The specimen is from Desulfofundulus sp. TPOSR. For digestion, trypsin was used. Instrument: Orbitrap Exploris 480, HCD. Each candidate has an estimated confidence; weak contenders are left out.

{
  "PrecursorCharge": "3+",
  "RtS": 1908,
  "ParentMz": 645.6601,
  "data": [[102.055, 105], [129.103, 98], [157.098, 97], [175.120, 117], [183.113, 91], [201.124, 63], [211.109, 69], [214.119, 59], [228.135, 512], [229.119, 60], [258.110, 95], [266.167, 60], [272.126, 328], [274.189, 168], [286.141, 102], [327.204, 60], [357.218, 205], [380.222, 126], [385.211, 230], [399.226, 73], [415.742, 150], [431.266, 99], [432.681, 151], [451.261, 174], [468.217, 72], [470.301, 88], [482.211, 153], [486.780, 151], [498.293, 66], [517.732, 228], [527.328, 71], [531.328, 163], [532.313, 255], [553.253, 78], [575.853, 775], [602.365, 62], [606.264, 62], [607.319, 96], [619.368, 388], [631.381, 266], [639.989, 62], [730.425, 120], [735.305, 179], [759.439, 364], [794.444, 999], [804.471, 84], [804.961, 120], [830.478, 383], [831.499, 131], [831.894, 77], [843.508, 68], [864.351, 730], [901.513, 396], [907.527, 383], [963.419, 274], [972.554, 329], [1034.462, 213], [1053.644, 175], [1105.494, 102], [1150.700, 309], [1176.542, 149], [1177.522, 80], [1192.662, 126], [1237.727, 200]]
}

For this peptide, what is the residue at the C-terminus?
Arginine, i.e. R.

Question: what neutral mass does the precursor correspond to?
By the relation M = (m/z − 1.00728) × 3, M is 1933.958 Da.

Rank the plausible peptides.
DRNYGEEVAAAIDKEVR - secure, 99%

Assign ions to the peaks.
102.055 Imm-E; 175.120 y1; 201.124 int. EV-CO; 211.109 int. EV-H2O; 214.119 int. AAA; 229.119 int. EV; 266.167 y4++; 274.189 y2; 327.204 int. AAAI; 380.222 y6++; 415.742 y7++; 432.681 b7++; 451.261 y8++; 482.211 b8++; 486.780 y9++; 517.732 b9++; 531.328 y4; 553.253 b10++; 606.264 b5; 607.319 y16+++; 639.989 parent-NH3+++; 735.305 b6; 759.439 y6; 830.478 y7; 864.351 b7; 901.513 y8; 963.419 b8; 972.554 y9; 1034.462 b9; 1105.494 b10; 1176.542 b11
Apparently also in the isolation window: VGDLIYVTGGLGK (2+), giving 157.098 b2; 272.126 b3; 385.211 b4; 431.266 y5; 498.293 b5; 532.313 y6; 631.381 y7; 794.444 y8; 907.527 y9; 1192.662 y12